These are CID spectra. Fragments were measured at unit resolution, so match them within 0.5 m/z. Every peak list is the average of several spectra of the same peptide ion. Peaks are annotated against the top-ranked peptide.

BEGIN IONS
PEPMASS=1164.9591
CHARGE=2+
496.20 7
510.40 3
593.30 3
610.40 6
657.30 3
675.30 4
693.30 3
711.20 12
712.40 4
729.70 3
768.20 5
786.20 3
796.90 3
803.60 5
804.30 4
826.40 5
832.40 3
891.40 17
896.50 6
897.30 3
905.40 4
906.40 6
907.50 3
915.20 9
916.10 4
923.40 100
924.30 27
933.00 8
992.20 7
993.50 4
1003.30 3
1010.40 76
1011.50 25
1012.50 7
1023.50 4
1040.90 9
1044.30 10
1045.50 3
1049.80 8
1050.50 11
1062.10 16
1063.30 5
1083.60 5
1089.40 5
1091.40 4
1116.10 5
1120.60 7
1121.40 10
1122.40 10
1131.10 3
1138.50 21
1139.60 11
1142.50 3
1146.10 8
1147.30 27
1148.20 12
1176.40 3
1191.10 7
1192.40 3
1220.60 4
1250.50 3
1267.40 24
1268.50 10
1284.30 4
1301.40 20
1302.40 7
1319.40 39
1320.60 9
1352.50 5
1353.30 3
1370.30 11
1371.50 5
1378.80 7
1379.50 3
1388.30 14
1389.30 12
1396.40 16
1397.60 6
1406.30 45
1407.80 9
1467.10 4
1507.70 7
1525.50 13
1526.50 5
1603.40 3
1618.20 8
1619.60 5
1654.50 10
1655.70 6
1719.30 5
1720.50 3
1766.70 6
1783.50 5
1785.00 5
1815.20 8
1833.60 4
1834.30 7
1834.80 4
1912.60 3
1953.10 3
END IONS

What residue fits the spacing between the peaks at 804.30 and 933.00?
The gap equals 128.70 and corresponds to glutamate (E), which has a residue mass of 129.04.

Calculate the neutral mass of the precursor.
Neutral mass: 2327.904 Da; formula: (m/z − 1.00728) × 2.

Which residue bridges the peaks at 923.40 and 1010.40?
Observed difference: 87.00. Matching residue: serine (S). Residue mass: 87.03.

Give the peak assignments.
496.20 is y4, 711.20 is y6 +TN, 826.40 is y7 +D, 923.40 is y8 +P, 1010.40 is y9 +S, 1138.50 is y10 +Q, 1267.40 is y11 +E, 1396.40 is y12 +E, 1525.50 is y13 +E, 1654.50 is y14 +E, 1783.50 is y15 +E, 1912.60 is y16 +E, 1049.80 is y18 2+ +GE, 675.30 is b6, 804.30 is b7 +E, 933.00 is b8 +E, 1062.10 is b9 +E, 1319.40 is b11 +EQ, 1406.30 is b12 +S, 1833.60 is b16, 693.30 is y6-H2O, 1121.40 is y10-NH3, 1379.50 is y12-NH3, 1040.90 is y18-H2O 2+, 786.20 is b7-H2O, 915.20 is b8-H2O, 1044.30 is b9-H2O, 1301.40 is b11-H2O, 1388.30 is b12-H2O, 916.10 is b8-H2O 13C, 924.30 is y8 13C, 1011.50 is y9 13C, 1045.50 is b9-H2O 13C, 1139.60 is y10 13C, 1268.50 is y11 13C, 1320.60 is b11 13C, 1389.30 is b12-H2O 13C, 1397.60 is y12 13C, 1526.50 is y13 13C, 1655.70 is y14 13C

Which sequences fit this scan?
TEGEEEEEEEQSPDTNGEYK, probability 0.99

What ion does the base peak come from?
The identity of the m/z 923.40 peak is y8: the last 8 residues (PDTNGEYK), charge 1+.